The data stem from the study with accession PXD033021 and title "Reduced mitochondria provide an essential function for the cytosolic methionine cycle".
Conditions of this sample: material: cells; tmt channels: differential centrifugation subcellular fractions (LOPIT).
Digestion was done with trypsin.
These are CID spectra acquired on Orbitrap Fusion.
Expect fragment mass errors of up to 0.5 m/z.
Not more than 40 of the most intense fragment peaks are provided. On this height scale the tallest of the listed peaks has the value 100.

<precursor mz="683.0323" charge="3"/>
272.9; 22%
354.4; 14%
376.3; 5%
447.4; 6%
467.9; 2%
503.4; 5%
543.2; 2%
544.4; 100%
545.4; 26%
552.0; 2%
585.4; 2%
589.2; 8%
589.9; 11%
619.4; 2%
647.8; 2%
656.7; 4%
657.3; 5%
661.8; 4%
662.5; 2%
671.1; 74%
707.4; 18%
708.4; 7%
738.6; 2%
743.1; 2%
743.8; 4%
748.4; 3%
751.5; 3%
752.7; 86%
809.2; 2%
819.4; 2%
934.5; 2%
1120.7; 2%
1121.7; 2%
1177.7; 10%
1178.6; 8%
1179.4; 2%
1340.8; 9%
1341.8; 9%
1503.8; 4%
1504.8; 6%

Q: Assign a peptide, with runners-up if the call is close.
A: [TMT6plex]-LYIEADADGYYPAK[TMT6plex]
Conf.: 0.99

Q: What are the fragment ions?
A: 376.3 (y1), 447.4 (y2), 544.4 (y3), 272.9 (y3 2+), 707.4 (y4), 354.4 (y4 2+), 619.4 (b3), 748.4 (b4), 819.4 (b5), 934.5 (b6), 503.4 (b7 2+), 1120.7 (b8), 1177.7 (b9), 589.2 (b9 2+), 1340.8 (b10), 671.1 (b10 2+), 1503.8 (b11), 752.7 (b11 2+), 661.8 (b10-H2O 2+), 545.4 (y3 13C), 708.4 (y4 13C), 1178.6 (b9 13C), 1341.8 (b10 13C)

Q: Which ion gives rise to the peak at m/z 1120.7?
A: That peak, m/z 1120.7, is b8: the first 8 residues (LYIEADAD), charge 1+.

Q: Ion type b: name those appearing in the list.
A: b3, b4, b5, b6, b7, b8, b9, b10 and b11.

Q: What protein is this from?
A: Membrane-associated protein (PAPYR_1043, A0ABQ8UVC9), residues 1152 to 1165.

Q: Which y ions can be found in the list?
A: y1, y2, y3 and y4.